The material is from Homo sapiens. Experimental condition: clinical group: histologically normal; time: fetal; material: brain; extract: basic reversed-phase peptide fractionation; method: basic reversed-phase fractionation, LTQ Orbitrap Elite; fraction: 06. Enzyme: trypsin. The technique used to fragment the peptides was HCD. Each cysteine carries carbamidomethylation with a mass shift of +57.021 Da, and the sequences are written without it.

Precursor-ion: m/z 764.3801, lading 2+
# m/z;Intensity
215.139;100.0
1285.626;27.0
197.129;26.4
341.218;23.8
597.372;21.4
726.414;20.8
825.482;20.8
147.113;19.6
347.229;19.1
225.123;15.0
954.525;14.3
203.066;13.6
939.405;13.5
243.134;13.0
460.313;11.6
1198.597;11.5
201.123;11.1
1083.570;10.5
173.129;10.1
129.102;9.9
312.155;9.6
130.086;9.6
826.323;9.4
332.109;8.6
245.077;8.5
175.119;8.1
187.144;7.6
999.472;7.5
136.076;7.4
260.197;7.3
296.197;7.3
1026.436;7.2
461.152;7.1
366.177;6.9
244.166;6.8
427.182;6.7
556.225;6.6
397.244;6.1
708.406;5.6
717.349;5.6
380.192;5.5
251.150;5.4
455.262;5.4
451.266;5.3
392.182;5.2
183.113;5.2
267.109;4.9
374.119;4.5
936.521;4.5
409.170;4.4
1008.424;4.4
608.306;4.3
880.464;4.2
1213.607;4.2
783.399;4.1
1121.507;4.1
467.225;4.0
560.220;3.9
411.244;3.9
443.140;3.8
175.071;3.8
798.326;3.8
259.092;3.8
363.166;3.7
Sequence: ELSDEEVEHLSLK [0.99]
Modified residues: none | Formula: C65H106N16O26 | Precursor error: -0.5 ppm | Explained intensity: 71% | Source protein: S phase cyclin A-associated protein in the endoplasmic reticulum (SCAPER, Q9BY12) | Protein positions: 830-842 | Species: Homo sapiens
Explained peaks: 147.11 = y1, 260.20 = y2, 347.23 = y3, 460.31 = y4, 597.37 = y5, 726.41 = y6, 825.48 = y7, 954.53 = y8, 1083.57 = y9, 1198.60 = y10, 1285.63 = y11, 243.13 = b2, 129.10 = y1-H2O, 130.09 = y1-NH3, 708.41 = y6-H2O, 936.52 = y8-H2O, 225.12 = b2-H2O, 312.16 = b3-H2O, 427.18 = b4-H2O, 556.23 = b5-H2O, 215.14 = a2, 173.13 = internal-LS-CO, 175.07 = internal-SD-CO, 183.11 = internal-LS-H2O, 201.12 = internal-LS, 203.07 = internal-SD, 245.08 = internal-DE, 251.15 = internal-HL, 259.09 = internal-EE, 267.11 = internal-EH, 332.11 = internal-SDE, 366.18 = internal-VEH, 374.12 = internal-DEE, 380.19 = internal-EHL, 451.27 = internal-HLSL, 461.15 = internal-SDEE, 467.23 = internal-EHLS